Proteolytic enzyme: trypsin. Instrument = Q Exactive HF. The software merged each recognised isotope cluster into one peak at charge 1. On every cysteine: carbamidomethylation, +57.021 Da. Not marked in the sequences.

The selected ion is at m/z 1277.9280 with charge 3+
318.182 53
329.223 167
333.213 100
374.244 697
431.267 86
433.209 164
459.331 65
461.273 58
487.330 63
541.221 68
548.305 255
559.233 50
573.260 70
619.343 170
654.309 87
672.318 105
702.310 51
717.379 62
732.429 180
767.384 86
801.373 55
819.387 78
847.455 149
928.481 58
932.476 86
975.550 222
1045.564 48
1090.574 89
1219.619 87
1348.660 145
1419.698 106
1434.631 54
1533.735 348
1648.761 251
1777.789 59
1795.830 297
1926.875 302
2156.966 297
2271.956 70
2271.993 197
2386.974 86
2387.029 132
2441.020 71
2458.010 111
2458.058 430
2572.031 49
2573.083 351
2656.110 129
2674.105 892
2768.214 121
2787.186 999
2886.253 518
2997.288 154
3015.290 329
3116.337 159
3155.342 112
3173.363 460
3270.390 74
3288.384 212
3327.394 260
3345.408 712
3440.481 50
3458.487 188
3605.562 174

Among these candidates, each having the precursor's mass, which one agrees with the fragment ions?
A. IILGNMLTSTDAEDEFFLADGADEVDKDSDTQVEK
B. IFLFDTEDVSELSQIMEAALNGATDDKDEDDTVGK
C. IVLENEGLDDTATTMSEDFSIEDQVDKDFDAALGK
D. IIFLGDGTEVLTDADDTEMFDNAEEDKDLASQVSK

D fits best.

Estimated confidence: very high, 99%
Marked peaks: 318.182 is int(FLG) | 333.213 is y3 | 374.244 is b3 | 431.267 is int(IFLG) | 433.209 is int(FLGD) | 459.331 is a4 | 461.273 is y4 | 487.330 is b4 | 548.305 is y5 | 619.343 is y6 | 732.429 is y7 | 767.384 is y14²⁺ | 847.455 is y8 | 928.481 is b9-H2O | 975.550 is y9 | 1045.564 is b10 | 1090.574 is y10 | 1219.619 is y11 | 1348.660 is y12 | 1419.698 is y13 | 1434.631 is y26-H2O²⁺ | 1533.735 is y14 | 1648.761 is y15 | 1795.830 is y16 | 1926.875 is y17 | 2156.966 is y19 | 2271.993 is y20 | 2387.029 is y21 | 2441.020 is y22-NH3 | 2458.058 is y22 | 2573.083 is y23 | 2656.110 is y24-H2O | 2674.105 is y24 | 2787.186 is y25 | 2886.253 is y26 | 2997.288 is y27-H2O | 3015.290 is y27 | 3116.337 is y28 | 3155.342 is y29-H2O | 3173.363 is y29 | 3270.390 is y30-H2O | 3288.384 is y30 | 3327.394 is y31-H2O | 3345.408 is y31 | 3440.481 is y32-H2O | 3458.487 is y32 | 3605.562 is y33